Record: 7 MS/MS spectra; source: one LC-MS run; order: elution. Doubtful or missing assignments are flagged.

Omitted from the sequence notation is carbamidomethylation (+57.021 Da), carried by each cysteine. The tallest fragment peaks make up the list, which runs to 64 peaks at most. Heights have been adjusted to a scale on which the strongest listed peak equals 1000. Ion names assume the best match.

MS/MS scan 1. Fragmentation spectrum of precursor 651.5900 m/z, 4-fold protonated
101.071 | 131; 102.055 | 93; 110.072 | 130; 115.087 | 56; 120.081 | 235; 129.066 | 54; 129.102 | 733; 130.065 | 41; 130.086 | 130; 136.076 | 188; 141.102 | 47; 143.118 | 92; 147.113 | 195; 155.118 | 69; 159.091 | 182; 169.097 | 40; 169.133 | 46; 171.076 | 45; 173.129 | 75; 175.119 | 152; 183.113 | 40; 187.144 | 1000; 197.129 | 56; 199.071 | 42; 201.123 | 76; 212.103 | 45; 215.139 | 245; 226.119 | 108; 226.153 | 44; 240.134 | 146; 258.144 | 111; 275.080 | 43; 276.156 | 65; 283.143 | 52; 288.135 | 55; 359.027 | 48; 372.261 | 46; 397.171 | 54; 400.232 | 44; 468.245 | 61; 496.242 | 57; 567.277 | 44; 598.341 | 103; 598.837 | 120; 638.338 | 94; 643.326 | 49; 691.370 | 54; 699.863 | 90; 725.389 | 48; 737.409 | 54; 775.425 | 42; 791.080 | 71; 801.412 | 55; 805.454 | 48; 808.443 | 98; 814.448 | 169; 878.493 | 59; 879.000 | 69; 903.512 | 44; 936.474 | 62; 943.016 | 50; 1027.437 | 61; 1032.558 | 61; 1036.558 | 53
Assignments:
* 147.113 = y1 +K
* 276.156 = y2 +E
* 775.425 = y6
* 903.512 = y7 +K
* 1032.558 = y8 +E
* 814.448 = y13++
* 878.493 = y14++ +K
* 943.016 = y15++ +E
* 215.139 = b2 +TL
* 129.102 = y1-H2O
* 130.086 = y1-NH3
* 258.144 = y2-H2O
* 197.129 = b2-H2O
* 187.144 = a2
* 468.245 = int. PQEL
* 101.071 = imm. Q
* 102.055 = imm. E
* 159.091 = imm. W
* 879.000 = y14++ M+1
Top candidate: TLESTWEKPQELKEKEKLEEK at M+1
Assignment confidence: highly likely, 85%
Alternatives: TLESTWEKPQ[Deamidated]ELKEKEKLEEK [less likely, 5%]
Deamidation and a 13C precursor both add about 1 Da.
Mods: none; Cleavages seen: 9 of 20; Protein's organism: Homo sapiens; Neutral mass: 2602.331 Da (M+1 peak)

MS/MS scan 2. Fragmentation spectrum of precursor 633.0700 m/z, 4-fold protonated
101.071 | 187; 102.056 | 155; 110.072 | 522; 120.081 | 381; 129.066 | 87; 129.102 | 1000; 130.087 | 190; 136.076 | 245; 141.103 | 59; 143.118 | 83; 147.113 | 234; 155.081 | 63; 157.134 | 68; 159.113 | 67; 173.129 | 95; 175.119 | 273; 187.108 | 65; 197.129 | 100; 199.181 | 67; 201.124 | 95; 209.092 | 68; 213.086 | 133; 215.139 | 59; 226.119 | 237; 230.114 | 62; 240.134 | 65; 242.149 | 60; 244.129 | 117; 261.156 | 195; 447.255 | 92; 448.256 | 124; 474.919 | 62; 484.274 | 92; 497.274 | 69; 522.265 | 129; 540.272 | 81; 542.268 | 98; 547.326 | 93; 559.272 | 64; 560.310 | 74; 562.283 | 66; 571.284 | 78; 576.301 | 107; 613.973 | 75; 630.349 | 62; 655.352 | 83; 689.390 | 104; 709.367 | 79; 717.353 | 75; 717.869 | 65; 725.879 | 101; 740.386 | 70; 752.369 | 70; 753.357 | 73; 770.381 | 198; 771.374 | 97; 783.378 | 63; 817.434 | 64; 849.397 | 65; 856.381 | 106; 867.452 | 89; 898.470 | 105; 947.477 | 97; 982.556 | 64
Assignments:
* 147.113 = y1 +K
* 261.156 = y2 +N
* 447.255 = y4 +SV
* 576.301 = y5 +E
* 689.390 = y6 +L
* 817.434 = y7 +Q
* 540.272 = y9++ +N[Deamidated]F
* 542.268 = b4
* 655.352 = b5 +L
* 770.381 = b6 +D
* 898.470 = b7 +K
* 725.879 = b12++
* 783.378 = b13++ +N[Deamidated]
* 129.102 = y1-H2O
* 130.087 = y1-NH3
* 244.129 = y2-NH3
* 559.272 = y5-NH3
* 947.477 = y8-NH3
* 752.369 = b6-H2O
* 753.357 = b6-NH3
* 497.274 = b8-H2O++
* 717.353 = b12-NH3++
* 101.071 = a1
* 159.113 = int. SV-CO
* 187.108 = int. SV
* 242.149 = int. QL
* 102.056 = imm. E
* 110.072 = imm. H
* 120.081 = imm. F
Top candidate: QREQLDKIQSSHN[Deamidated]FQLESVNK
Assignment confidence: about even, 60%
Alternatives: QREQLDKIQ[Deamidated]SSHNFQLESVNK [less likely, 15%]; QREQLDKIQSSHNFQ[Deamidated]LESVNK [less likely, 10%]; something else [less likely, 15%]
Positional isomers that this scan does not fully resolve.
Protein's organism: Homo sapiens; Neutral mass: 2528.251 Da

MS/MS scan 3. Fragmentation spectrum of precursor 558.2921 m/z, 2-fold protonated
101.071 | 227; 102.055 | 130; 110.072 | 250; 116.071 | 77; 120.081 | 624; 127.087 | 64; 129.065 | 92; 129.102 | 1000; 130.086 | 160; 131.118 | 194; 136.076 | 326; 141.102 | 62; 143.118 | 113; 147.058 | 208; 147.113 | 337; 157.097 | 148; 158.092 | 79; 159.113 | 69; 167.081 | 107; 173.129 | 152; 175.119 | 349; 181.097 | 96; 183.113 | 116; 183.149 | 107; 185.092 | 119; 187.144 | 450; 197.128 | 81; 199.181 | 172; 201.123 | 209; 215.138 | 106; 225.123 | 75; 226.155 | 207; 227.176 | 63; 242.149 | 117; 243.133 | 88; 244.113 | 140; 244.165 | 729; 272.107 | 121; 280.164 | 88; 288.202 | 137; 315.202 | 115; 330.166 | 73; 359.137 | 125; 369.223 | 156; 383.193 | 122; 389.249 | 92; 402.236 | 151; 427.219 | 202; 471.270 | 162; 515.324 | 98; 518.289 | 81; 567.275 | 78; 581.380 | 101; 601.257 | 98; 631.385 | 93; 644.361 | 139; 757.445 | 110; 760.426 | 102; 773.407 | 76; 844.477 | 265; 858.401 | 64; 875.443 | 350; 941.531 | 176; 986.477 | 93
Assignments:
* 147.113 = y1 +K
* 244.165 = y2 +P
* 315.202 = y3 +A
* 402.236 = y4 +S
* 515.324 = y5 +I
* 644.361 = y6 +E
* 757.445 = y7 +L
* 844.477 = y8 +S
* 941.531 = y9 +P
* 471.270 = y9++
* 272.107 = b2 +[Carbamyl]-MP
* 359.137 = b3 +S
* 601.257 = b5 +LE
* 129.102 = y1-H2O
* 130.086 = y1-NH3
* 226.155 = y2-H2O
* 147.058 = a1
* 244.113 = a2
* 330.166 = int. SLE
* 427.219 = int. PSLE
* 102.055 = imm. E
Top candidate: [Carbamyl]-MPSLEISAPK
Assignment confidence: almost certain, 99%
Mods: carbamylation on the N-terminus; Precursor error: +0.4 ppm; Cleavages seen: 9 of 9; Protein's organism: Homo sapiens; Neutral mass: 1114.570 Da

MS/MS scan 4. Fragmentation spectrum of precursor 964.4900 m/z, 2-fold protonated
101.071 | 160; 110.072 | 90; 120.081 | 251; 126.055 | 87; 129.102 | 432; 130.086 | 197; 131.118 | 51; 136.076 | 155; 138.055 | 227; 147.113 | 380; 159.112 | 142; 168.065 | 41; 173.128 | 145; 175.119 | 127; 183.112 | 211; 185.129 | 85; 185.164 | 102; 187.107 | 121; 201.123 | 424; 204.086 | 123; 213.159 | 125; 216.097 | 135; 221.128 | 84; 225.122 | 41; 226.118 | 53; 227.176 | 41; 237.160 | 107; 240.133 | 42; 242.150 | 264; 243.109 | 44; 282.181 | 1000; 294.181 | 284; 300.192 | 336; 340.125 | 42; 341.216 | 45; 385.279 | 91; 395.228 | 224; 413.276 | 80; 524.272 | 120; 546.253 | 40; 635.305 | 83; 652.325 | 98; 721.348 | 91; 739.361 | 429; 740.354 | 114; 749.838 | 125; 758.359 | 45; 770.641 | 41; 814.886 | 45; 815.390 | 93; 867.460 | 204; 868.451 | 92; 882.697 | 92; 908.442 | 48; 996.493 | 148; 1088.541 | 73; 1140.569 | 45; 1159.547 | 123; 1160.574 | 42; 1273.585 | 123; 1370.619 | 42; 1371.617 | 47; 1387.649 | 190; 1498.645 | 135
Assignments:
* 147.113 = y1 +K
* 294.181 = y2 +F
* 395.228 = y3 +T
* 524.272 = y4 +E
* 652.325 = y5 +Q
* 739.361 = y6 +S
* 867.460 = y7 +K
* 996.493 = y8 +E
* 1159.547 = y9 +Y
* 1273.585 = y10 +N
* 1387.649 = y11 +N
* 758.359 = y12++ +Q
* 814.886 = y13++ +L
* 201.123 = b2 +IS
* 300.192 = b3 +V
* 413.276 = b4 +L
* 129.102 = y1-H2O
* 130.086 = y1-NH3
* 635.305 = y5-NH3
* 721.348 = y6-H2O
* 1370.619 = y11-NH3
* 749.838 = y12-NH3++
* 183.112 = b2-H2O
* 282.181 = b3-H2O
* 173.128 = a2
* 385.279 = a4
* 159.112 = int. SV-CO
* 185.164 = int. VL-CO
* 187.107 = int. SV
* 213.159 = int. VL
* 216.097 = int. SQ
* 242.150 = int. LQ
* 243.109 = int. QN
* 341.216 = int. VLQ
* 101.071 = imm. Q
* 120.081 = imm. F
* 136.076 = imm. Y
* 1371.617 = y11-NH3 M+1
Top candidate: ISVLQNNYEKSQETFK
Assignment confidence: almost certain, 99%
Mods: none; Precursor error: -1.7 ppm; Cleavages seen: 14 of 15; Protein's organism: Homo sapiens; Neutral mass: 1926.965 Da

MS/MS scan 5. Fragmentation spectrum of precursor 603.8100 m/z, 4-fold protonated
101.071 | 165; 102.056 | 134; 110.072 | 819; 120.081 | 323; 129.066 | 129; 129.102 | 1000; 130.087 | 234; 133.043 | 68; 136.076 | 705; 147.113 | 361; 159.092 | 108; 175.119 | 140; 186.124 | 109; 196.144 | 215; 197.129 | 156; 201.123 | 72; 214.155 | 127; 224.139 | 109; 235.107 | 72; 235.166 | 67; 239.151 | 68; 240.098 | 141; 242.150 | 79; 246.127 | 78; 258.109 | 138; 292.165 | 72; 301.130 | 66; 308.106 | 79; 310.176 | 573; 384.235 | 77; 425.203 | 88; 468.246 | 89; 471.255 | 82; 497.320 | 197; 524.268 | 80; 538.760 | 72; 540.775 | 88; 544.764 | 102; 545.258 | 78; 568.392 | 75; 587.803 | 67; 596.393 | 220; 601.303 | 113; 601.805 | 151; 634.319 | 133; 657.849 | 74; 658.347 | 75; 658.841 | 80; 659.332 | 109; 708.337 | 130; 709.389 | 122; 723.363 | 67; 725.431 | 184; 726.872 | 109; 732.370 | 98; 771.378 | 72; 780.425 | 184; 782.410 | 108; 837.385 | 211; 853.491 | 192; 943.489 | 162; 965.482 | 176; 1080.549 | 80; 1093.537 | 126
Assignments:
* 147.113 = y1 +K
* 310.176 = y2 +Y
* 425.203 = y3 +D
* 524.268 = y4 +V
* 709.389 = y6 +GK
* 780.425 = y7 +A
* 943.489 = y8 +Y
* 1080.549 = y9 +H
* 540.775 = y9++
* 242.150 = b2 +QL
* 129.102 = y1-H2O
* 130.087 = y1-NH3
* 292.165 = y2-H2O
* 224.139 = b2-H2O
* 468.246 = b4-NH3
* 782.410 = b7-NH3
* 544.764 = b9-H2O++
* 545.258 = b9-NH3++
* 601.303 = b10-H2O++
* 657.849 = b11-H2O++
* 726.872 = b12-NH3++
* 101.071 = a1
* 214.155 = a2
* 129.066 = int. AG
* 186.124 = int. GK
* 235.107 = int. YA
* 301.130 = int. HY
* 308.106 = int. FC
* 110.072 = imm. H
* 120.081 = imm. F
* 133.043 = imm. C(cam)
* 136.076 = imm. Y
* 601.805 = b10-H2O++ M+1
* 658.347 = b11-H2O++ M+1
Top candidate: QLKDKADFCIIHYAGKVDYK
Assignment confidence: highly likely, 90%
Mods: only the fixed ones; Precursor error: -8.2 ppm; Cleavages seen: 9 of 19; Neutral mass: 2411.211 Da

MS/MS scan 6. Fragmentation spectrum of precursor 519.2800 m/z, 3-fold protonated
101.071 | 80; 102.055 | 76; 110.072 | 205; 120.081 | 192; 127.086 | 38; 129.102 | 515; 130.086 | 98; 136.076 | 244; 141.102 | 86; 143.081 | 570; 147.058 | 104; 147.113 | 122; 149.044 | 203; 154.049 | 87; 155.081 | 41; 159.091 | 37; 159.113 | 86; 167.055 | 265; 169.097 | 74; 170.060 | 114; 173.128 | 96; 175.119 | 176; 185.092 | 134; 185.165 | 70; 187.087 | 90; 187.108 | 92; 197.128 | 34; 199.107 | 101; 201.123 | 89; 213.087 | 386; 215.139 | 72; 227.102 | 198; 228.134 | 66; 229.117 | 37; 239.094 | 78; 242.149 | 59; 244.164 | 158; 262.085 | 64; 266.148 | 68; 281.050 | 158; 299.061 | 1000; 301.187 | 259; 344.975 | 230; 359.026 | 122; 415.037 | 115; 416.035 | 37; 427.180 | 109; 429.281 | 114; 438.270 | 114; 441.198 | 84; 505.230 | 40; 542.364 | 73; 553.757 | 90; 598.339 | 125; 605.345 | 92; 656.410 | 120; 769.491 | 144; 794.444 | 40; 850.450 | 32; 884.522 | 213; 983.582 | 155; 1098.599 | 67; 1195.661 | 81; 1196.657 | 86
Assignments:
* 147.113 = y1 +K
* 244.164 = y2 +P
* 301.187 = y3 +G
* 429.281 = y4 +K
* 542.364 = y5 +L
* 656.410 = y6 +N
* 769.491 = y7 +L
* 884.522 = y8 +D
* 983.582 = y9 +V
* 1098.599 = y10 +D
* 1195.661 = y11 +P
* 598.339 = y11++
* 143.081 = b1 +[Carbamyl]-V
* 129.102 = y1-H2O
* 130.086 = y1-NH3
* 427.180 = int. PDVD
* 1196.657 = y11 M+1
Top candidate: [Carbamyl]-VSMPDVDLNLKGPK
Assignment confidence: highly likely, 90%
Mods: carbamylation on the N-terminus; Precursor error: +6.8 ppm; Cleavages seen: 12 of 13; Protein's organism: Homo sapiens; Neutral mass: 1554.818 Da

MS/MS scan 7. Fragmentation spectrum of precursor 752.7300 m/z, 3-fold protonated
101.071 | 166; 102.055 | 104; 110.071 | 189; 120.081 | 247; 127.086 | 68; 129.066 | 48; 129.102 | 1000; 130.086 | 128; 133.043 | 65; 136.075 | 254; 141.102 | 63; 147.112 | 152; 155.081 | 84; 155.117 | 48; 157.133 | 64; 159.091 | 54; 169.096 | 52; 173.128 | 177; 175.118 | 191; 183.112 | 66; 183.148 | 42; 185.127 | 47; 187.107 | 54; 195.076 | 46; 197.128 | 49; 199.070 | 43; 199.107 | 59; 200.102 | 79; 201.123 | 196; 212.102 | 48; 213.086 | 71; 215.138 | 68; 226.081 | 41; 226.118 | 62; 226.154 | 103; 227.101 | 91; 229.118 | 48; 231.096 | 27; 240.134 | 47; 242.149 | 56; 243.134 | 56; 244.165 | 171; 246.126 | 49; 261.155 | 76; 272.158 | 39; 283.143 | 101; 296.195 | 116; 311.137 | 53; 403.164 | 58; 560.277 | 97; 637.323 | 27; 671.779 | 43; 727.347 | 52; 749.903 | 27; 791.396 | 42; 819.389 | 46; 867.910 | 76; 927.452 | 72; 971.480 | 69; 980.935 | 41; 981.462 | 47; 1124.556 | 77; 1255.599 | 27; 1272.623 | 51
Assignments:
* 147.112 = y1 +K
* 261.155 = y2 +N
* 560.277 = y5 +GNQ
* 749.903 = y13++
* 971.480 = y17++
* 201.123 = b2 +LS
* 129.102 = y1-H2O
* 130.086 = y1-NH3
* 1255.599 = y11-NH3
* 927.452 = y16-NH3++
* 183.112 = b2-H2O
* 296.195 = b3-H2O
* 173.128 = a2
* 272.158 = int. SLA
* 101.071 = imm. Q
* 102.055 = imm. E
Top candidate: LSLAQEDLISNRNQIGNQNK at M+1
Assignment confidence: highly likely, 90%
Mods: none; Cleavages seen: 6 of 19; Protein's organism: Homo sapiens; Neutral mass: 2255.168 Da (M+1 peak)

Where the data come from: The sample under study is from Homo sapiens. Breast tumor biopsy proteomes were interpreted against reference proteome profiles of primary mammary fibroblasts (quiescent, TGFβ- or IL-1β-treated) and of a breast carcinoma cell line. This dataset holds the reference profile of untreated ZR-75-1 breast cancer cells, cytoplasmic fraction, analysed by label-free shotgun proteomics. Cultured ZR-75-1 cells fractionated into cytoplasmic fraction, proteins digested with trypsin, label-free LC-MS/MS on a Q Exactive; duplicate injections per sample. The sample: strain: ZR-75-1; material: cultured breast cancer cells; health: breast carcinoma cell line; method: label-free LC-MS/MS, Q Exactive. Cleaved with trypsin. Fragmentation = HCD.